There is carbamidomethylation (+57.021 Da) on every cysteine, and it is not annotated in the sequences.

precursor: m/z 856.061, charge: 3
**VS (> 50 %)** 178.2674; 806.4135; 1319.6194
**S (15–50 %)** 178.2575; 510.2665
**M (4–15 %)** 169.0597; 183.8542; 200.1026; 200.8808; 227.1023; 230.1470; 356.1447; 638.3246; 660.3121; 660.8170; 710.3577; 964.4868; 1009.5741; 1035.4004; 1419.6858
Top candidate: GQM[+15.9949]ESSAEAQIVPEESAPAGAPHEK
Posterior probability: 90%
Other candidates: none close
Formula: C106H168N30O42S
What each peak is:
510.27: y4
638.32: y6
806.41: y8
964.49: y10
1319.62: y13
660.31: y13 2+
1035.40: b10
169.06: b2-NH3
200.10: int AQ
227.10: int PE
356.14: int PEE
660.82: y13 2+ isotope

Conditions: The sample: organism: Papio (baboon). Proteins were proteolysed with trypsin. The spectra come from Orbitrap Fusion Lumos, and fragmentation was by HCD.